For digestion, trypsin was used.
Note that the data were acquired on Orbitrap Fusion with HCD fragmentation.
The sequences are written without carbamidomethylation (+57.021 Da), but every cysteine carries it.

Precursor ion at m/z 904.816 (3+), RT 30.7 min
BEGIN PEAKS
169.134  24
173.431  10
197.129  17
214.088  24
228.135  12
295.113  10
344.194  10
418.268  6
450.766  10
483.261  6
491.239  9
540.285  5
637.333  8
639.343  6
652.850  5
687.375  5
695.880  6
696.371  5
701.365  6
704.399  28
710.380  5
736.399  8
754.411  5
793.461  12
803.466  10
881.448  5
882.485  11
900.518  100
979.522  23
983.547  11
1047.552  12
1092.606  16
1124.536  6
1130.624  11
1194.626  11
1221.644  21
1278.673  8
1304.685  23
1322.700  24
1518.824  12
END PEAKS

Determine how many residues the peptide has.
26 residues in total.

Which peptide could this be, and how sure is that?
  AGVITTLHGEIETPVFM(ox)PVGTQATVK, secure

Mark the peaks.
900.52 y9, 704.40 y7, 1322.70 b13, 169.13 internal PV-CO, 1304.69 b13-H2O, 979.52 b10, 1221.64 b12, 197.13 internal PV, 1092.61 b11, 1518.82 b15, 793.46 b8, 1047.55 y10, 228.14 b3, 1194.63 y11, 1130.62 y11-CH4SO, 803.47 y8, 450.77 y9^2, 295.11 internal FM(ox), 418.27 y4, 483.26 internal PVGTQ, 695.88 y13^2, 652.85 b13-H2O^2, 710.38 b14^2, 687.38 y7-NH3